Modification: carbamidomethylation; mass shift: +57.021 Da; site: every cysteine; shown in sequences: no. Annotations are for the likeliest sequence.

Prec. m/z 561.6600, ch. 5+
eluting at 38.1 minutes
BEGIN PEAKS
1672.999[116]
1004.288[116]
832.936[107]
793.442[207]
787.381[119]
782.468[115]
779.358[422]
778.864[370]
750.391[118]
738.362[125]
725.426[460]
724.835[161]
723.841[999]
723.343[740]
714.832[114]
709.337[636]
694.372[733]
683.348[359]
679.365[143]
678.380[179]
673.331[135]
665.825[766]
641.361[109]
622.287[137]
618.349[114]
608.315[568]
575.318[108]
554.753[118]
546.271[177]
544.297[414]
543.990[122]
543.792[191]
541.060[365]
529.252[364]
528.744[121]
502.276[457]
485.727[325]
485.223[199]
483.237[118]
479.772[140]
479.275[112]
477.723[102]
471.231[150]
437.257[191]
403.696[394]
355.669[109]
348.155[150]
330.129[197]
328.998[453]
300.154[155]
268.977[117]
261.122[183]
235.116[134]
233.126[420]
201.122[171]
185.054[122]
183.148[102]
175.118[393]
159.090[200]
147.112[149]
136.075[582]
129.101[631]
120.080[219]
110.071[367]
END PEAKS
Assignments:
imm(H)	110.071
imm(Y)	136.075
imm(W)	159.090
y1	175.118
internal PYS	348.155
b7 2+	403.696
y7 2+	479.275
y7 2+ isotope	479.772
b8 2+	485.223
b8 2+ isotope	485.727
y4	502.276
b9 2+	528.744
y8 2+	543.792
y8 2+ isotope	544.297
b5	546.271
y9 2+	608.315
y5-NH3	641.361
y10 2+	665.825
b6	709.337
y11-NH3 2+	714.832
y11 2+	723.343
y11 2+ isotope	723.841
y12-NH3 2+	778.864
y12-NH3 2+ isotope	779.358
y12 2+	787.381
Possible peptides:
  ASHHIYPYSSSQDDEEWLRPVMR as its M+1 isotope (90%)
PTMs: none | Elemental formula: C123H179N35O39S | Monoisotopic mass: 2802.2820 Da | Bond coverage: 13 of 22 | Source protein: SWI/SNF complex subunit SMARCC1 (SMARCC1, Q92922) | Protein positions: 202-224 | Precursor neutral mass: 2803.264 Da (M+1 peak)

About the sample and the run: The sample was prepared from Homo sapiens. Digestion protease: trypsin. For these spectra the fragmentation method was HCD.